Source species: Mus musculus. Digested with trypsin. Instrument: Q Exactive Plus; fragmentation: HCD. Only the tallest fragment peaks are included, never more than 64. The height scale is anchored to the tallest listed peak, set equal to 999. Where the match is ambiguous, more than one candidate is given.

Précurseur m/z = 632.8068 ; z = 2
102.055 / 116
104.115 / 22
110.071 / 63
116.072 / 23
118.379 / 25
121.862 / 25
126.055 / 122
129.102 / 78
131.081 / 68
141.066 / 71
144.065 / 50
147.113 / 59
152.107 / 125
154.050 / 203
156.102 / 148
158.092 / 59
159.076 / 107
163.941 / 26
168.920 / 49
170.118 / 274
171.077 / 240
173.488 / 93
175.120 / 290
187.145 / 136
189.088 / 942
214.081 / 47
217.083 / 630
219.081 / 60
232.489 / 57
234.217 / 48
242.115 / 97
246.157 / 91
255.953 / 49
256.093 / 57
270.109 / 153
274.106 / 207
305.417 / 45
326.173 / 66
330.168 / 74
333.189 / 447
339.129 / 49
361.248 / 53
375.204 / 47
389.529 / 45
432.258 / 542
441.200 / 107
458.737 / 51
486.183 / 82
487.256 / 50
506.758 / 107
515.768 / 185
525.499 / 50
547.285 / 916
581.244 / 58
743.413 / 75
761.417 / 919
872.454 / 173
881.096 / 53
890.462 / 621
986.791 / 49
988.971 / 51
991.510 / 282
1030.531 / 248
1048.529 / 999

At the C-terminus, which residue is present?
Arginine [R].

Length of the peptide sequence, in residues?
11 residues in total.

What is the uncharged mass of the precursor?
Computed: 1263.599 Da. Method: (m/z − 1.00728) × 2.

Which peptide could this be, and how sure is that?
  SEGTEK[+86.0368]DVSAR, 0.90

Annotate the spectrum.
102.06  imm(E)
131.08  internal-GT-28
141.07  internal-GT-18
158.09  y1-17
159.08  internal-GT
175.12  y1
189.09  a2
217.08  b2
246.16  y2
256.09  b3-18
274.11  b3
330.17  internal-K[+86.0368]D
333.19  y3
432.26  y4
486.18  b5-18
487.26  y8-18^2
515.77  y9-18^2
547.29  y5
743.41  y6-18
761.42  y6
872.45  y7-18
890.46  y7
991.51  y8
1048.53  y9

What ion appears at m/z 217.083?
Identity of m/z 217.083: b2 - the first 2 residues (SE), charge 1+.

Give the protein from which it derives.
Dystonin (Dst, Q91ZU6), residues 5938 to 5948.

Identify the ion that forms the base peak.
The ion y9 gives the peak at m/z 1048.529; it corresponds to the last 9 residues (GTEKDVSAR), charge 1+.